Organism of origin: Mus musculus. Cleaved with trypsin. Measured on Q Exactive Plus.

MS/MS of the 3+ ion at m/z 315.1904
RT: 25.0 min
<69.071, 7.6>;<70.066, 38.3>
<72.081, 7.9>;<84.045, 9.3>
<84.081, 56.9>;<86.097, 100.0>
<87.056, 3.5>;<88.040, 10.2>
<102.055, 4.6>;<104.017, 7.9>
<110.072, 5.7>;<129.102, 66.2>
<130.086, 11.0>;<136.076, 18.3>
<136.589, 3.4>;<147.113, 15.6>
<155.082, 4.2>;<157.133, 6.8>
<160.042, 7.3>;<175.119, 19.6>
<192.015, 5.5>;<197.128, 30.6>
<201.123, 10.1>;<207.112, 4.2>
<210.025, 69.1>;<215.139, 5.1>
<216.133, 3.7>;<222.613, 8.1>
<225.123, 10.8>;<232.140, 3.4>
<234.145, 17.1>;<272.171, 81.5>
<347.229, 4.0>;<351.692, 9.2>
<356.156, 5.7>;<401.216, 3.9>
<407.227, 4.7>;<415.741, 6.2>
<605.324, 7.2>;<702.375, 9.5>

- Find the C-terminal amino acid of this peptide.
  Lysine [K].

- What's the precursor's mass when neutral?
  First m/z − 1.00728, then × 3: 942.549 Da.

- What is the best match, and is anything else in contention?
  IKPGSNISK, 99%

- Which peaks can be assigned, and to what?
  86.10 = Imm-L/I, 129.10 = y1-H2O+, 84.08 = Imm-K-NH3, 70.07 = Imm-P, 234.15 = y2+, 147.11 = y1+, 130.09 = y1-NH3+, 702.38 = y7+, 351.69 = y7++, 605.32 = y6+, 415.74 = y8++, 356.16 = internal PGSN, 407.23 = y8-NH3++, 347.23 = y3+, 216.13 = y2-H2O+, 87.06 = Imm-N

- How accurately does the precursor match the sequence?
  The calculated value is m/z 315.1906, and the resulting error is -0.5 ppm.

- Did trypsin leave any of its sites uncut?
  No site was missed.

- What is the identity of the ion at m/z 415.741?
  The ion observed at m/z 415.741 is y8++. It represents the last 8 residues (KPGSNISK), charge 2+.

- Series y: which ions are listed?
  y1, y2, y3, y6, y7 and y8.